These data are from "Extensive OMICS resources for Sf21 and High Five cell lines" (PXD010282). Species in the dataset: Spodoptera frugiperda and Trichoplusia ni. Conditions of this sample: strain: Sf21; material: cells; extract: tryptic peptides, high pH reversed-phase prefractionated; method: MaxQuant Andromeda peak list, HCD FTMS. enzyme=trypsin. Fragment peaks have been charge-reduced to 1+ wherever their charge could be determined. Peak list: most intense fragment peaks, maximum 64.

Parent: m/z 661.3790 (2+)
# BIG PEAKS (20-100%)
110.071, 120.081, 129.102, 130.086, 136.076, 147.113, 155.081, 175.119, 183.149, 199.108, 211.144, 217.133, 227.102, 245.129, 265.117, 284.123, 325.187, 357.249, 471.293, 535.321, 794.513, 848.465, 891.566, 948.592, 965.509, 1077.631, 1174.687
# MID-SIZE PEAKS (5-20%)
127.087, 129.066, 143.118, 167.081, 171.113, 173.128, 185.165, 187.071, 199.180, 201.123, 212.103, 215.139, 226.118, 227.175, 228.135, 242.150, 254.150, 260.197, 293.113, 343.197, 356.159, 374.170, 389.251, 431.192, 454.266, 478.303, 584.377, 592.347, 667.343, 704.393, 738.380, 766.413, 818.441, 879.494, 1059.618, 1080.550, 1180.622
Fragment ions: 120.081 [imm. F] | 948.592 [y9] | 891.566 [y8] | 129.102 [y1-H2O] | 147.113 [y1] | 217.133 [a2] | 227.102 [internal PE] | 199.108 [internal PE-CO] | 357.249 [y3] | 245.129 [b2] | 1077.631 [y10] | 183.149 [internal PL-CO] | 794.513 [y7] | 284.123 [internal PEG] | 130.086 [y1-NH3] | 1174.687 [y11] | 471.293 [y4] | 965.509 [b9] | 155.081 [internal GP] | 211.144 [internal PL] | 325.187 [internal LNP] | 535.321 [internal PPLLN] | 738.380 [b7] | 199.180 [internal LL-CO] | 374.170 [b3] | 584.377 [y5] | 127.087 [internal GP-CO] | 212.103 [internal NP] | 389.251 [y7-NH3++] | 260.197 [y2] | 228.135 [internal LN] | 431.192 [b4] | 1059.618 [y10-H2O] | 356.159 [b3-H2O] | 454.266 [y4-NH3] | 227.175 [internal LL] | 187.071 [internal EG]
First choice: FPEGPPLLNPIK - 99%
Chemical formula: C64H100N14O16 | Backbone bonds with an ion: 10 of 11 | From protein: Exosome RNA helicase MTR4 (LOC126911517, A0A2H1V9T2) | Position in protein: 758-769 | Organism: Spodoptera frugiperda | Measured neutral mass: 1320.743 Da | Stretches of unproven order: P6-L7